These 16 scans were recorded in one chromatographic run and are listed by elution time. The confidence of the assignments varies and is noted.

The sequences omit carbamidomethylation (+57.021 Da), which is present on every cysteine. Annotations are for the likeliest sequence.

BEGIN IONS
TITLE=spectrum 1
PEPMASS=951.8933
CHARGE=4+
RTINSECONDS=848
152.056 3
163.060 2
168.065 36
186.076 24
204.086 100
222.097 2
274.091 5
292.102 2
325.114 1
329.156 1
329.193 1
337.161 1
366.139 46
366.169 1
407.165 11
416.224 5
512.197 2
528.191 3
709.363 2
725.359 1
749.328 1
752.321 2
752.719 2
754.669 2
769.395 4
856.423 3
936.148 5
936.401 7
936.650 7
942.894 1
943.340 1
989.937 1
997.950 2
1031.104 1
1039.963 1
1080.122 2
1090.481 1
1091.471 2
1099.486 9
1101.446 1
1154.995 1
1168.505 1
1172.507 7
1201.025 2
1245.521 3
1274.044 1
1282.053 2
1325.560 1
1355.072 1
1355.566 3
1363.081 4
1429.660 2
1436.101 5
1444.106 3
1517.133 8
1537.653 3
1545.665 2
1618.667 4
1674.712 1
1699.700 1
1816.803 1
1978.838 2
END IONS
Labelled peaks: 168.065 is HexNAc-2H2O, 186.076 is HexNAc-H2O, 204.086 is HexNAc, 337.161 is b3, 366.139 is HexHexNAc, 416.224 is y4, 512.197 is HexHexNAcFuc, 528.191 is Hex2HexNAc, 769.395 is y7, 856.423 is y8, 997.950 is Y0++, 1099.486 is Y1++, 1172.507 is Y1+Fuc++, 1201.025 is Y2++, 1274.044 is Y2+Fuc++, 1282.053 is Y3++, 1363.081 is Y4++, 1429.660 is y13, 1444.106 is Y5++
First choice: AQHNDSEQTQSPQQPGSR, glycosylated (about 1810 Da of glycan, composition uncertain) (90%)

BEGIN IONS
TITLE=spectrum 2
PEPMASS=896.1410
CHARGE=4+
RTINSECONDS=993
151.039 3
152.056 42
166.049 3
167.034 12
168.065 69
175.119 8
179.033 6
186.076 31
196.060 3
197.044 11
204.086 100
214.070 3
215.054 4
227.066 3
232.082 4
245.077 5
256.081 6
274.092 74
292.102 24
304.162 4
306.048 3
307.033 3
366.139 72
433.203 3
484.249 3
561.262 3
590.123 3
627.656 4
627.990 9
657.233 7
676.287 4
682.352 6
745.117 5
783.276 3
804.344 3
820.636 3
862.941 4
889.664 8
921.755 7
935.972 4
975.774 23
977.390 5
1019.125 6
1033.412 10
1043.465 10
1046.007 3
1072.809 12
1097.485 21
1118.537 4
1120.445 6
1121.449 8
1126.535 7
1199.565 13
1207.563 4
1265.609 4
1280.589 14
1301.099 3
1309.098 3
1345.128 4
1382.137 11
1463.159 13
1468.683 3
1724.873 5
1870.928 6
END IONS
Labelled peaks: 168.065 is HexNAc-2H2O, 175.119 is y1, 186.076 is HexNAc-H2O, 204.086 is HexNAc, 274.092 is NeuAc-H2O, 292.102 is NeuAc, 366.139 is HexHexNAc, 433.203 is y8-NH3++, 484.249 is y4, 657.233 is HexHexNAcNeuAc, 682.352 is y6, 862.941 is Y1++, 935.972 is Y1+Fuc++, 1126.535 is Y4++, 1207.563 is Y5++, 1265.609 is y12, 1724.873 is Y1, 1870.928 is Y1+Fuc
First choice: KKPN[+2059.7349]ATAEPTPPDR (90%)
Modified residues: an N-glycan of composition HexNAc4Hex5Fuc1NeuAc1 on N4 | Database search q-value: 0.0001

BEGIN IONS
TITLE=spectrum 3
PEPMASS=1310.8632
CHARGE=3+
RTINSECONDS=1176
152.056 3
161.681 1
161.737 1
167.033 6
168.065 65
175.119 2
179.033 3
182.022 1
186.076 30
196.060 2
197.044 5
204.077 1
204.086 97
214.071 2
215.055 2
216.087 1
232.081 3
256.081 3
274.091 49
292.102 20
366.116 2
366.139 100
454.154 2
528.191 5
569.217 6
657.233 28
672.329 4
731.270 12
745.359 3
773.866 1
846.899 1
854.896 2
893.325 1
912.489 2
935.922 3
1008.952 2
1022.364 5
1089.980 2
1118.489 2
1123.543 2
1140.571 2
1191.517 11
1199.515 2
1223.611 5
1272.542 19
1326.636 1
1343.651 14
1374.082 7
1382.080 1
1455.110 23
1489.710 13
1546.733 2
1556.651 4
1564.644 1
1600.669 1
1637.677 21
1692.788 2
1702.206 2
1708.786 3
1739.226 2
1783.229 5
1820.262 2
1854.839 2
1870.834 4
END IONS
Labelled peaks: 168.065 is HexNAc-2H2O, 175.119 is y1, 186.076 is HexNAc-H2O, 204.086 is HexNAc, 274.091 is NeuAc-H2O, 292.102 is NeuAc, 366.139 is HexHexNAc, 528.191 is Hex2HexNAc, 657.233 is HexHexNAcNeuAc, 672.329 is Y1++, 745.359 is Y1+Fuc++, 773.866 is Y2++, 846.899 is Y2+Fuc++, 854.896 is Y3++, 912.489 is y8, 935.922 is Y4++, 1140.571 is Y0, 1343.651 is Y1, 1489.710 is Y1+Fuc, 1546.733 is Y2, 1692.788 is Y2+Fuc, 1708.786 is Y3, 1870.834 is Y4
First choice: NN[+2789.9993]HTASILDR (90%)
Modified residues: an N-glycan of composition HexNAc6Hex7Fuc1NeuAc1 on N2 | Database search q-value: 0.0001

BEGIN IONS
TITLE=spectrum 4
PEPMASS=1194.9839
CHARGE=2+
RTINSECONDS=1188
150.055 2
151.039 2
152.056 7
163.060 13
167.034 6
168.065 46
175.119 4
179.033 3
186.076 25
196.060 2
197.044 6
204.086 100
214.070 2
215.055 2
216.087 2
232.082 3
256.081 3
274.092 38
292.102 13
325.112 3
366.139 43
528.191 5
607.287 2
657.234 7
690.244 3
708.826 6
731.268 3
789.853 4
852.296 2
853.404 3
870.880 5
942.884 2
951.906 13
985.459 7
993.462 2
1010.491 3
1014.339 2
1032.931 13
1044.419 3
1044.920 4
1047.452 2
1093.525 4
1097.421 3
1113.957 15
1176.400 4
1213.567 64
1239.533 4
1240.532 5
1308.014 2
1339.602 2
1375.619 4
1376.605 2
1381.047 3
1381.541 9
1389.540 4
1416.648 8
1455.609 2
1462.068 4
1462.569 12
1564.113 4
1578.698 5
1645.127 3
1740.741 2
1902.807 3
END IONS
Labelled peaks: no assignments
First choice: unidentified

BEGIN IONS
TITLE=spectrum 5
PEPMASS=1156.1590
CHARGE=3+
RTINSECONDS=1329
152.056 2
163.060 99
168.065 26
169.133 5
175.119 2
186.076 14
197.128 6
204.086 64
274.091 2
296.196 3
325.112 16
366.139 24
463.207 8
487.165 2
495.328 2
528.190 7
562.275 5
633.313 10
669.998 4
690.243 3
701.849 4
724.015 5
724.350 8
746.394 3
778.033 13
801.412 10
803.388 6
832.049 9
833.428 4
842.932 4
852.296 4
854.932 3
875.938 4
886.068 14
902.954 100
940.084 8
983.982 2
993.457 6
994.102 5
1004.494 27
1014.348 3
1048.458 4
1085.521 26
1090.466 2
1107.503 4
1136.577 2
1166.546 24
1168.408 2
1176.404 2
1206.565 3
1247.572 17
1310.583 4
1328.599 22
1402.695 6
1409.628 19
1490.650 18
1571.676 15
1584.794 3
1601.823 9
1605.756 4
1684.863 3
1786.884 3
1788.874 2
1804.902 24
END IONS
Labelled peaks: 168.065 is HexNAc-2H2O, 169.133 is internal PV-CO, 175.119 is y1, 186.076 is HexNAc-H2O, 197.128 is internal PV, 204.086 is HexNAc, 296.196 is internal PVV, 366.139 is HexHexNAc, 463.207 is y3, 495.328 is b5, 528.190 is Hex2HexNAc, 562.275 is y4, 633.313 is y5, 669.998 is Y2+++, 701.849 is y12++, 724.015 is Y3+++, 724.350 is Y3+++ isotope, 746.394 is y6, 778.033 is Y4+++, 801.412 is Y0++, 832.049 is Y5+++, 833.428 is y7, 902.954 is Y1++, 993.457 is y8, 1004.494 is Y2++, 1085.521 is Y3++, 1090.466 is y9-NH3, 1107.503 is y9, 1166.546 is Y4++, 1206.565 is y10, 1247.572 is Y5++, 1402.695 is y12, 1601.823 is Y0, 1804.902 is Y1
First choice: KAPVVN[+1864.6342]CSIAVCQR (90%)
Modified residues: an N-glycan of composition HexNAc2Hex9 on N6 | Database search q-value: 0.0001

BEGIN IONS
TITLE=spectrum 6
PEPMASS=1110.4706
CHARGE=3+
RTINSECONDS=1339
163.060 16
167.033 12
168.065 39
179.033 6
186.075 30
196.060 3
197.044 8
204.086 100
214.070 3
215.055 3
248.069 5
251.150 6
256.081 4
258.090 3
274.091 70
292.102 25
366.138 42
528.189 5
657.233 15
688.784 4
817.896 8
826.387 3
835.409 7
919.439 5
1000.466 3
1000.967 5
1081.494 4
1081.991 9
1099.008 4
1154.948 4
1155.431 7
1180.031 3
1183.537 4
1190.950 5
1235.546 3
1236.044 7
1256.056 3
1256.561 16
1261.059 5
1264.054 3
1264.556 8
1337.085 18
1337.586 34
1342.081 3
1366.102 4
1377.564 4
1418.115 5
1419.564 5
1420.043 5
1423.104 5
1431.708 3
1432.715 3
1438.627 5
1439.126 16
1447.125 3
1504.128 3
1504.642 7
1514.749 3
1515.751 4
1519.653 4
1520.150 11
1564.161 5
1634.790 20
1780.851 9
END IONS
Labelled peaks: 168.065 is HexNAc-2H2O, 186.075 is HexNAc-H2O, 204.086 is HexNAc, 251.150 is b2, 274.091 is NeuAc-H2O, 292.102 is NeuAc, 366.138 is HexHexNAc, 528.189 is Hex2HexNAc, 657.233 is HexHexNAcNeuAc, 817.896 is Y1++, 826.387 is y6, 919.439 is Y2++, 1000.466 is Y3++, 1000.967 is Y3++ isotope, 1081.494 is Y4++, 1081.991 is Y4++ isotope, 1431.708 is Y0, 1432.715 is Y0 isotope, 1634.790 is Y1, 1780.851 is Y1+Fuc
First choice: IHQN[+1897.6821]ITYQVCR (90%)
Modified residues: an N-glycan of composition HexNAc4Hex4Fuc1NeuAc1 on N4 | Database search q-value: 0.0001

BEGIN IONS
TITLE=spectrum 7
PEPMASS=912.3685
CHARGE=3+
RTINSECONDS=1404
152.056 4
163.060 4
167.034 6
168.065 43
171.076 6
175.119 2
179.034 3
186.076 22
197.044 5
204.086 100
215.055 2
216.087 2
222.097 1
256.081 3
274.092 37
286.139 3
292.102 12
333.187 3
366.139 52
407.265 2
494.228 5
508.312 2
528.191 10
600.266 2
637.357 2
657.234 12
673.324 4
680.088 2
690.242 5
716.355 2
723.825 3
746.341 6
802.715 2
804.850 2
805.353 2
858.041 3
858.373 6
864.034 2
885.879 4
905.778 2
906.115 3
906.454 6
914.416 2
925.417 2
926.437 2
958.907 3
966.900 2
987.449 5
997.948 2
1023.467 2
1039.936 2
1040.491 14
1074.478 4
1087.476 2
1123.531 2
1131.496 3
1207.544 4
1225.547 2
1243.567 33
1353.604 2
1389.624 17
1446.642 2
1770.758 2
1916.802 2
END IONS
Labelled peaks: 168.065 is HexNAc-2H2O, 186.076 is HexNAc-H2O, 204.086 is HexNAc, 274.092 is NeuAc-H2O, 292.102 is NeuAc, 366.139 is HexHexNAc, 407.265 is y3, 508.312 is y4, 528.191 is Hex2HexNAc, 637.357 is y5, 657.234 is HexHexNAcNeuAc, 723.825 is Y2++, 804.850 is Y3++, 805.353 is Y3++ isotope, 885.879 is Y4++, 926.437 is y8, 966.900 is Y5++, 1040.491 is Y0, 1243.567 is Y1, 1389.624 is Y1+Fuc, 1446.642 is Y2, 1770.758 is Y4
First choice: N[+1694.6027]SSDETFLK (90%)
Modified residues: an N-glycan of composition HexNAc3Hex4Fuc1NeuAc1 on N1 | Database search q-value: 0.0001

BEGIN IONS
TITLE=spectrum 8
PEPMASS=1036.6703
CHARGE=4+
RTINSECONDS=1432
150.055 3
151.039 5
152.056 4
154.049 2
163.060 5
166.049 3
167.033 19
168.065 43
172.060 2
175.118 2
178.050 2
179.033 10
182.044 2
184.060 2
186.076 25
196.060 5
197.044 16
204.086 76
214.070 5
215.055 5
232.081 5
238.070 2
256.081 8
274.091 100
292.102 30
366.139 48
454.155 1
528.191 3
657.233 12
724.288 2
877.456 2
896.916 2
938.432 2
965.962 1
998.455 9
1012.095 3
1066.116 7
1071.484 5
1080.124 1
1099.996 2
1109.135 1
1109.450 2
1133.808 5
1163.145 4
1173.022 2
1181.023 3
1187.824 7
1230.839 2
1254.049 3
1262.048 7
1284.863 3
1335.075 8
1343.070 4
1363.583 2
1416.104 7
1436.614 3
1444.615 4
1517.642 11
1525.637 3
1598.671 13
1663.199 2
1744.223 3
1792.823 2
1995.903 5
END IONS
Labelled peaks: no assignments
First choice: no confident match

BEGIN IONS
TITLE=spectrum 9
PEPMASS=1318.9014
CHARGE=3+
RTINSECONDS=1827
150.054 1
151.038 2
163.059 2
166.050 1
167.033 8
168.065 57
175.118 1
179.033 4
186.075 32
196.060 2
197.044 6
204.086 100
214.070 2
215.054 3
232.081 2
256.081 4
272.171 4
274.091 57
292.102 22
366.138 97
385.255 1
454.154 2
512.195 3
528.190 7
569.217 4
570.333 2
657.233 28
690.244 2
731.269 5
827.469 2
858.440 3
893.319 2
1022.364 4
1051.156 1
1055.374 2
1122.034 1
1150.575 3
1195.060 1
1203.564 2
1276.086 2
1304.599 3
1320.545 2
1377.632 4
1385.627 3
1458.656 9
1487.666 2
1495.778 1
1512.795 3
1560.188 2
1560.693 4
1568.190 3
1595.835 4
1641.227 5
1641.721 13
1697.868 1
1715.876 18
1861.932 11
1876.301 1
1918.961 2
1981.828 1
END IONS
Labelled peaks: 168.065 is HexNAc-2H2O, 175.118 is y1, 186.075 is HexNAc-H2O, 204.086 is HexNAc, 272.171 is y2, 366.138 is HexHexNAc, 385.255 is y3, 512.195 is HexHexNAcFuc, 528.190 is Hex2HexNAc, 570.333 is y5, 827.469 is y8, 858.440 is Y1++, 1122.034 is Y4++, 1512.795 is Y0, 1715.876 is Y1, 1861.932 is Y1+Fuc, 1918.961 is Y2
First choice: ITDIENGSLANIPR carrying about 2442 Da of N-glycan of unsettled composition (90%)

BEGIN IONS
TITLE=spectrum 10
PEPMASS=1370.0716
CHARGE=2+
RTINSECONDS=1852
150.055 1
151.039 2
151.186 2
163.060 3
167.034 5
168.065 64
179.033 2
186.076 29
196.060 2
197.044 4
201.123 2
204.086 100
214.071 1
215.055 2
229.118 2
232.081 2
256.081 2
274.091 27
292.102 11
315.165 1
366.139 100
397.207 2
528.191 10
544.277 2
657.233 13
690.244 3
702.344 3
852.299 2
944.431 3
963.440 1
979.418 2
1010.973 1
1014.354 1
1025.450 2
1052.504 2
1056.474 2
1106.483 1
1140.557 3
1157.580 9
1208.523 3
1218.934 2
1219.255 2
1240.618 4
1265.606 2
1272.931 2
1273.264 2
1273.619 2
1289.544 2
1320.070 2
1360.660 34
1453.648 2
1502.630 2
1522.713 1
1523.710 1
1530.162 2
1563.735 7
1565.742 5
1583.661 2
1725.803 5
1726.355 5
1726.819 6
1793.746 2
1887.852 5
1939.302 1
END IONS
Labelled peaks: 168.065 is HexNAc-2H2O, 186.076 is HexNAc-H2O, 201.123 is a2, 204.086 is HexNAc, 229.118 is b2, 366.139 is HexHexNAc, 397.207 is y3, 528.191 is Hex2HexNAc, 544.277 is y4, 702.344 is y6, 944.431 is Y4++, 1025.450 is Y5++, 1157.580 is Y0, 1360.660 is Y1, 1563.735 is Y2, 1725.803 is Y3, 1726.819 is Y3 isotope, 1887.852 is Y4
First choice: DILNGTFSYK with an N-glycan of about 1582 Da, composition not settled (90%)

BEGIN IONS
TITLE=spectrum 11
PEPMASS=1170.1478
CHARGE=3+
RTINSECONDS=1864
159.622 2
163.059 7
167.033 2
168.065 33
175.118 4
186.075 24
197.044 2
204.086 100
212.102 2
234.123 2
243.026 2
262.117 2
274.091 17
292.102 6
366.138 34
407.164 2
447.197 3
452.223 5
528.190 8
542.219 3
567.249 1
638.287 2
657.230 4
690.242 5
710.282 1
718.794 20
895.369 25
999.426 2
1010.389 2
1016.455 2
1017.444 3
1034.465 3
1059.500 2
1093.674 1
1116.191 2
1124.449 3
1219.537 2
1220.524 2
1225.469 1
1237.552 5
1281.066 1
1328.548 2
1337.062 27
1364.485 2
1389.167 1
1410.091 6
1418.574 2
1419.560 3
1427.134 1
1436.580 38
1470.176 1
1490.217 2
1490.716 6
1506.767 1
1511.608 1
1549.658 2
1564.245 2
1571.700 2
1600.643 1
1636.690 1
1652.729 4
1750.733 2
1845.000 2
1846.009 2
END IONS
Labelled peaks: 168.065 is HexNAc-2H2O, 175.118 is y1, 186.075 is HexNAc-H2O, 204.086 is HexNAc, 212.102 is internal PN, 234.123 is a2, 262.117 is b2, 366.138 is HexHexNAc, 447.197 is b4, 452.223 is y3, 528.190 is Hex2HexNAc, 542.219 is internal PNTND, 567.249 is y4, 638.287 is y5, 710.282 is y12-NH3++, 718.794 is y12++, 895.369 is y7, 1010.389 is y8, 1016.455 is b9-H2O, 1017.444 is b9-NH3, 1034.465 is b9, 1337.062 is Y1++, 1410.091 is Y1+Fuc++, 1418.574 is y12-H2O, 1419.560 is y12-NH3, 1436.580 is y12, 1549.658 is y13, 1600.643 is Y4++, 1636.690 is y14, 1750.733 is y15
First choice: NFNASWNSIPNTNDPCADNYR carrying about 1038 Da of N-glycan of unsettled composition (90%)

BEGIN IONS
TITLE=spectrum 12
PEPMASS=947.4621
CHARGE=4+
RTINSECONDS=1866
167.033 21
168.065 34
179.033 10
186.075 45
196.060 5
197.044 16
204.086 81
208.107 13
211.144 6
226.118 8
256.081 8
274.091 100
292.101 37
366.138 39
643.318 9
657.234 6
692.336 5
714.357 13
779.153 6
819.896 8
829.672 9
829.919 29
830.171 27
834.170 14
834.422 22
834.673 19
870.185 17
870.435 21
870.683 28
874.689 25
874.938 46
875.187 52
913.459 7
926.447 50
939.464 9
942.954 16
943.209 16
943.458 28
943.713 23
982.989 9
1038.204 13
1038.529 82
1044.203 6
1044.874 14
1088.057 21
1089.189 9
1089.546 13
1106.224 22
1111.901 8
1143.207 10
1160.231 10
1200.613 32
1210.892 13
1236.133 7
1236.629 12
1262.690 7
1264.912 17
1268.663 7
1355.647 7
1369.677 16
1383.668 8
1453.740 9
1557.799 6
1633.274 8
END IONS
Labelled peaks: no assignments
First choice: unassigned

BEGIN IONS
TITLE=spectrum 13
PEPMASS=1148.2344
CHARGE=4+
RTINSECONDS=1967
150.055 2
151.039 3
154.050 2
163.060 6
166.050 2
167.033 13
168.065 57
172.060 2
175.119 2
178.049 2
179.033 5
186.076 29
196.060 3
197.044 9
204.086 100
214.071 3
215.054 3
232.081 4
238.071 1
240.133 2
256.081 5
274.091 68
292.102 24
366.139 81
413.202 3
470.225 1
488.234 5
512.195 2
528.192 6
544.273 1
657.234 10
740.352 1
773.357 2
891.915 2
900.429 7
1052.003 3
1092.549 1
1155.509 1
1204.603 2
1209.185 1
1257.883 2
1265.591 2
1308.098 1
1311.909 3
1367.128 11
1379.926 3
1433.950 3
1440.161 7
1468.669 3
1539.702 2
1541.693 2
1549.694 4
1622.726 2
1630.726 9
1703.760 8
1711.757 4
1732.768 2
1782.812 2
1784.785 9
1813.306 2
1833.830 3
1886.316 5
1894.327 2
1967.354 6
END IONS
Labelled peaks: no assignments
First choice: not identified

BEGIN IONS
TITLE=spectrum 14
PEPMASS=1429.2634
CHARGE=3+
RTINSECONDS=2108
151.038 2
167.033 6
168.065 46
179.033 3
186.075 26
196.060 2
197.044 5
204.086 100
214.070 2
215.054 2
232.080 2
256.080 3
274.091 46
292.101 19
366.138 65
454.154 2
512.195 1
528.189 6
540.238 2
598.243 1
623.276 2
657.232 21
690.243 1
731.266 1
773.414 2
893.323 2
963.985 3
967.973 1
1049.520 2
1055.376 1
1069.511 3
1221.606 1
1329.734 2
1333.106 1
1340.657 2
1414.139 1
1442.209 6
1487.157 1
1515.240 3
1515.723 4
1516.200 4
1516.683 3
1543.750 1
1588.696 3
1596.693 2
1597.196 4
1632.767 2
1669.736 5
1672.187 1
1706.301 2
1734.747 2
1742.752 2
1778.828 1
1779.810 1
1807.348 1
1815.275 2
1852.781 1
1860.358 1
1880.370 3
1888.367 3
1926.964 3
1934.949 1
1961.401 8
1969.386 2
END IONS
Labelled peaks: no assignments
First choice: unknown

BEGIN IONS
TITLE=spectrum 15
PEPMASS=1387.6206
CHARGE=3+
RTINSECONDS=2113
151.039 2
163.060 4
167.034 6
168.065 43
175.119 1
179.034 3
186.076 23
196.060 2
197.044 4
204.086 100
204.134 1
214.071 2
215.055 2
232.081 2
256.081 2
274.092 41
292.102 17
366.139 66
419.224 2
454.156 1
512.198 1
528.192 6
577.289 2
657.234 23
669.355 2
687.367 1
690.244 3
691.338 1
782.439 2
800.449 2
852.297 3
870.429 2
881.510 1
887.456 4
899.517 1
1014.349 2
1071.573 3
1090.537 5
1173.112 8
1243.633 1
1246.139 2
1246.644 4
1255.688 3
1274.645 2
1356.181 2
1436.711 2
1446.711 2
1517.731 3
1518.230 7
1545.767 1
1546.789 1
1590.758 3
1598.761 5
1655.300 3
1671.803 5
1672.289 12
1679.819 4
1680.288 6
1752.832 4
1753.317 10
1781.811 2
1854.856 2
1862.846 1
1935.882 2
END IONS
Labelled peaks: 168.065 is HexNAc-2H2O, 186.076 is HexNAc-H2O, 204.086 is HexNAc, 204.134 is y2, 274.092 is NeuAc-H2O, 292.102 is NeuAc, 366.139 is HexHexNAc, 419.224 is y4, 512.198 is HexHexNAcFuc, 528.192 is Hex2HexNAc, 577.289 is y6, 657.234 is HexHexNAcNeuAc, 669.355 is b7-H2O, 687.367 is b7, 691.338 is y7, 782.439 is b8-H2O, 800.449 is b8, 870.429 is y9-NH3, 881.510 is b9-H2O, 887.456 is y9, 899.517 is b9, 1071.573 is b11, 1173.112 is Y1++, 1243.633 is y13, 1246.139 is Y1+Fuc++, 1246.644 is Y1+Fuc++ isotope, 1255.688 is b13, 1274.645 is Y2++, 1436.711 is Y4++, 1517.731 is Y5++, 1518.230 is Y5++ isotope
First choice: SLTQGSLIVGDLAPVN[+2018.7084]GTSQGK (90%)
Modified residues: an N-glycan of composition HexNAc3Hex6Fuc1NeuAc1 on N16 | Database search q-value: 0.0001

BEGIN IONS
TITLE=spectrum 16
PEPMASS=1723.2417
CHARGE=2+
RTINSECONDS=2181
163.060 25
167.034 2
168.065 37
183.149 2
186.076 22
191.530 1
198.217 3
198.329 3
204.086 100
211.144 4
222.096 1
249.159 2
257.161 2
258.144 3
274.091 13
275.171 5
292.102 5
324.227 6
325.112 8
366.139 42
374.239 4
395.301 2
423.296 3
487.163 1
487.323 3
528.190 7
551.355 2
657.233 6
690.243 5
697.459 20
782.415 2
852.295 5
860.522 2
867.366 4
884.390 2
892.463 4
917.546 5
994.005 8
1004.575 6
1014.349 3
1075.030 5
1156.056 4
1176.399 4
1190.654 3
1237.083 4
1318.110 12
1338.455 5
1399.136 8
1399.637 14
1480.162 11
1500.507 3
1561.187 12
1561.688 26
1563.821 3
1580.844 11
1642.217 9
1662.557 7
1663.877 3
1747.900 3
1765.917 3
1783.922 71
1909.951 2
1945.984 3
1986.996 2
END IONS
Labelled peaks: 168.065 is HexNAc-2H2O, 183.149 is internal PL-CO, 186.076 is HexNAc-H2O, 204.086 is HexNAc, 211.144 is internal PL, 249.159 is a2, 257.161 is y2-H2O, 258.144 is y2-NH3, 275.171 is y2, 324.227 is internal PLL, 366.139 is HexHexNAc, 374.239 is y3, 423.296 is internal PLLV, 487.323 is y4, 528.190 is Hex2HexNAc, 551.355 is internal PLLVQ, 697.459 is y6, 860.522 is y7, 867.366 is b7-NH3, 884.390 is b7, 892.463 is Y1++, 917.546 is y8, 994.005 is Y2++, 1004.575 is y9, 1075.030 is Y3++, 1156.056 is Y4++, 1190.654 is y10, 1237.083 is Y5++, 1580.844 is Y0, 1783.922 is Y1, 1986.996 is Y2
First choice: IYNWSGYPLLVQK plus an N-glycan near 1865 Da; its composition is open (90%)

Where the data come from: Tissue samples come in paired C and N pieces from nine donors (G2–G10), possibly cancer and adjacent normal tissue. Plasma and RB samples were processed in triplicate with additional pretreatment variants (SMSC, RPR). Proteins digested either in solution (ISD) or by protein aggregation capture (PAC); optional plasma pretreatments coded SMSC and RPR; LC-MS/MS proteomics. Proteolysis: trypsin. Precursors were fragmented using HCD.